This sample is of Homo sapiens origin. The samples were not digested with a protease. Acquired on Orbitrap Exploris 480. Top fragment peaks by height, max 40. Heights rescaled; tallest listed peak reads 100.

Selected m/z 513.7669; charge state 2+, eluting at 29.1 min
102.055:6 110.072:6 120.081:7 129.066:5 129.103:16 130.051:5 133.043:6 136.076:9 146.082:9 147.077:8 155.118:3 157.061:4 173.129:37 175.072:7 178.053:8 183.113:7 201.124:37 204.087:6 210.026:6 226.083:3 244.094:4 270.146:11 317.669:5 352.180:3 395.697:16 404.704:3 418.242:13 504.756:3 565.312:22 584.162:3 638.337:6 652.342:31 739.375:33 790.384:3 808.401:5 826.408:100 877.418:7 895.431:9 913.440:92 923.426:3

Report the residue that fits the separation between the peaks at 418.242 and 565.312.
The step is 147.070; phenylalanine (F) has residue mass 147.068 and matches it.

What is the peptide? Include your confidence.
ISSSSFSRVG, probability 99%

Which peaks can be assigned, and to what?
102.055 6 none
110.072 6 none
120.081 7 F immonium
129.066 5 none
129.103 16 none
130.051 5 none
133.043 6 none
136.076 9 none
146.082 9 none
147.077 8 internal SS-CO
155.118 3 none
157.061 4 internal SS-H2O
173.129 37 a2
175.072 7 internal SS
178.053 8 none
183.113 7 b2-H2O
201.124 37 b2
204.087 6 none
210.026 6 none
226.083 3 none
244.094 4 none
270.146 11 b3-H2O
317.669 5 y6-H2O++
352.180 3 none
395.697 16 none
404.704 3 y8-H2O++
418.242 13 y4
504.756 3 prec-H2O++
565.312 22 y5
584.162 3 none
638.337 6 none
652.342 31 y6
739.375 33 y7
790.384 3 none
808.401 5 y8-H2O
826.408 100 y8
877.418 7 none
895.431 9 y9-H2O
913.440 92 y9
923.426 3 none

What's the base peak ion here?
Peak m/z 826.408 -> y8: the last 8 residues (SSSFSRVG), charge 1+.